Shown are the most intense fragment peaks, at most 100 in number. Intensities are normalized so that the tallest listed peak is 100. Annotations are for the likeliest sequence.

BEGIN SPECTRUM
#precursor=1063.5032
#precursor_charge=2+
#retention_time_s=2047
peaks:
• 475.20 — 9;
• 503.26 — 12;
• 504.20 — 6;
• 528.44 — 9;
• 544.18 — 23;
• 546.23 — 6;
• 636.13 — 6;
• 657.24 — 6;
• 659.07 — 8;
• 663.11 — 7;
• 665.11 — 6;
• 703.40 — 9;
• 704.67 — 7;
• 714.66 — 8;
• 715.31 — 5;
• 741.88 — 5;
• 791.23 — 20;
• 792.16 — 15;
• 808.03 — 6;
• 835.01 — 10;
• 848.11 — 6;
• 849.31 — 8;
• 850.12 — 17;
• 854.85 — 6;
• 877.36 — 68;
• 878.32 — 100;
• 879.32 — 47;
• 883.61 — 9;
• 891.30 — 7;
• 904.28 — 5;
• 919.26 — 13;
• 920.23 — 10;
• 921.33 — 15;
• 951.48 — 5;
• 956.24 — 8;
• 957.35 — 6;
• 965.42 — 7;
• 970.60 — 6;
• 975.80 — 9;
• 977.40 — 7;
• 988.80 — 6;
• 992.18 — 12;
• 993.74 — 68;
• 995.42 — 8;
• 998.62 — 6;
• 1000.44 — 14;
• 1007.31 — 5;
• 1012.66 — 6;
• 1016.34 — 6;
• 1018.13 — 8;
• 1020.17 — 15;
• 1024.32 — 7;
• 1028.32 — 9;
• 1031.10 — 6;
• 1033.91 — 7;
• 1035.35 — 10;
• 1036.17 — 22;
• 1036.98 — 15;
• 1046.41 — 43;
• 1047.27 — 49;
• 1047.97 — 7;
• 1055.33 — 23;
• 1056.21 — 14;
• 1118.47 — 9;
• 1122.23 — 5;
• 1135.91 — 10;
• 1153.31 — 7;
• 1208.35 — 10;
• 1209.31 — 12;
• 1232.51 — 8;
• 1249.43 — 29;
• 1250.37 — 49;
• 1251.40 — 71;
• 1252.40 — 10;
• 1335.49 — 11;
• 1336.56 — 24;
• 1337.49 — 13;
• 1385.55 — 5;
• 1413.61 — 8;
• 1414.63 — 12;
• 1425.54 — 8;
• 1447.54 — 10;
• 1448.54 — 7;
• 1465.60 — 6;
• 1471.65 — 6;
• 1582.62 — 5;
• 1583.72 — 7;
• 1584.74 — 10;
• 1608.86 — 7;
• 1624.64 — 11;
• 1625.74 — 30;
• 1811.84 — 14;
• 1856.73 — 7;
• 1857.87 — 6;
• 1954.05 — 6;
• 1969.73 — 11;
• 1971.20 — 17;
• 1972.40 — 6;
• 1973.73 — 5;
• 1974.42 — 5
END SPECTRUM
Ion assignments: y6 (544.18), y7 +L (657.24), y9 +YG (877.36), y10 +D (992.18), y14 (1335.49), b2 +(tmt)-SW (503.26), b3 +C(cam) (663.11), b4 +Q (791.23), b5 +G (848.11), b6 +A (919.26), b9 +SQD (1249.43), b12 +YGL (1582.62), b9-17 (1232.51), a2 (475.20), a6 (891.30)
Call: (tmt)-SWC(cam)QGASQDYGLGGASPR
Conf.: very strong, 99%
Elemental formula: C87[13C]4H137N26[15N]O30S | Monoisotopic mass: 2124.9850 Da | Precursor mass error: +3.2 ppm | Cleavages seen: 9 of 17 | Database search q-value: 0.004 | Observed mass: 2124.992 Da

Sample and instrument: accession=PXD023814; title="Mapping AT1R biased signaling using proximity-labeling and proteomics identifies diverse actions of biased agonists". Sample species: Homo sapiens. Recorded for this sample: material: cells (streptavidin-enriched proximity-labeled proteins); genotype: doxycycline-inducible AT1R-APEX overexpression; extract: biotin-streptavidin enrichment; method: TMT multiplexed labeling, Orbitrap. Digestion: trypsin. Ion dissociation was performed by CID. Fragment tolerance: 0.5 m/z.